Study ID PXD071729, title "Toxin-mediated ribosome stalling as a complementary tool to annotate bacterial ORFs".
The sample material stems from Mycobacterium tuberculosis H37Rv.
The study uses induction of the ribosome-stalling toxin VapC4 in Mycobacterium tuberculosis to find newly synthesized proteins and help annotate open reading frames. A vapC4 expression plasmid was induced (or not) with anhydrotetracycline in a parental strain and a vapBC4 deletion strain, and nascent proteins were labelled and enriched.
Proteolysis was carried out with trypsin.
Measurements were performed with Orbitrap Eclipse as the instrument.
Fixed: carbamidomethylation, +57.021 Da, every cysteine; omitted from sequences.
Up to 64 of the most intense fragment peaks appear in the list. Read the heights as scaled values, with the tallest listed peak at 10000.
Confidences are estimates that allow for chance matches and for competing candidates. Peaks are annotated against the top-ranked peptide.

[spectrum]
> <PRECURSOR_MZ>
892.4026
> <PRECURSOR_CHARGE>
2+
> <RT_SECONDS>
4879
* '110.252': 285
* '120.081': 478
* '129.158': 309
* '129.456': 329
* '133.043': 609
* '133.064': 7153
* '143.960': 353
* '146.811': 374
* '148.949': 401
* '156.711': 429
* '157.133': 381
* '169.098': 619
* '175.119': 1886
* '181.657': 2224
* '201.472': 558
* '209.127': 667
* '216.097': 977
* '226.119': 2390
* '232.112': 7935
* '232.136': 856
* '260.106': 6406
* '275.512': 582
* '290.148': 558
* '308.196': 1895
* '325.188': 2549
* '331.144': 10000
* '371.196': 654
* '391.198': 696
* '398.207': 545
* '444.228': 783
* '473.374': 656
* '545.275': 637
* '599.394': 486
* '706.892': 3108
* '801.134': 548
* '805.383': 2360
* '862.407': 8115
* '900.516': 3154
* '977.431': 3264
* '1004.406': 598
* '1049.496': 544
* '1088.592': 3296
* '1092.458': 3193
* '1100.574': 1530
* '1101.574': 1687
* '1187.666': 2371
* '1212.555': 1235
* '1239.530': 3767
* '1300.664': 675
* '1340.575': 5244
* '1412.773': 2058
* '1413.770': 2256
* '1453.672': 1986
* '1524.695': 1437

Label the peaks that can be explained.
- imm F, 120.081
- a1, 133.043
- y1, 175.119
- a2, 232.112
- b2, 260.106
- y2, 290.148
- b3, 331.144
- y3, 391.198
- b4, 444.228
- b5, 545.275
- y7, 805.383
- y8, 862.407
- y9, 977.431
- y10, 1092.458
- y11, 1239.530
- y12, 1340.575
- y13, 1453.672
- y14, 1524.695

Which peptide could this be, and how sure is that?
CVALTFDDGPGPYTDR (high)

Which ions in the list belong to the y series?
y1, y2, y3, y7, y8, y9, y10, y11, y12, y13 and y14.

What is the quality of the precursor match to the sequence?
m/z calculated: 892.4014. Resulting error: +1.3 ppm.

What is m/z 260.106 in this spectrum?
m/z 260.106 is labelled b2, which refers to the first 2 residues (CV), charge 1+.

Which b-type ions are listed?
b2, b3, b4 and b5.